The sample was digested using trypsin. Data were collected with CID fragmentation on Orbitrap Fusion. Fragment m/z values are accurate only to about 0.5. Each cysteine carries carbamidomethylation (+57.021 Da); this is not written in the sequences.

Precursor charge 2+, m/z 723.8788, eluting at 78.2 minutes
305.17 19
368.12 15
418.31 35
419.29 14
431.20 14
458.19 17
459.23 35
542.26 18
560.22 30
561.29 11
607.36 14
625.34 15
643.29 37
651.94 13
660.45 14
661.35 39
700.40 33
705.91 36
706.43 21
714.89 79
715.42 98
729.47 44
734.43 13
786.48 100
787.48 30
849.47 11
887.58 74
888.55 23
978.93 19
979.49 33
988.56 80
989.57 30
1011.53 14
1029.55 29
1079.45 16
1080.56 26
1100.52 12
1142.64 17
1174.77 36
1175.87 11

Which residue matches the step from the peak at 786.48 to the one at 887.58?
The residue mass of threonine (T) is 101.05, which matches the gap of 101.10.

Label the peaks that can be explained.
y8	786.48
y10	988.56
p-H2O++	714.89
y9	887.58
y7	729.47
b6	661.35
b6-H2O	643.29
y11	1174.77
b4	459.23
y4	418.31
b5	560.22
y8 13C	787.48
y10 13C	989.57
b10	1029.55
y9 13C	888.55
y3	305.17
b5-H2O	542.26
b11	1142.64
b10-H2O	1011.53
a4	431.20
y12++	651.94
b5 13C	561.29
y11 13C	1175.87

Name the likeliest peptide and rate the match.
GSQWTTGPTILGTK, very high

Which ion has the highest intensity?
The peak at m/z 786.48 belongs to y8, i.e. the last 8 residues (GPTILGTK), charge 1+.

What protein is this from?
Cytochrome b561 bacterial/Ni-hydrogenase domain-containing protein (AB1Y20_003938, A0AB34J589), residues 96 to 109.

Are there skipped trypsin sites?
Missed sites: 0.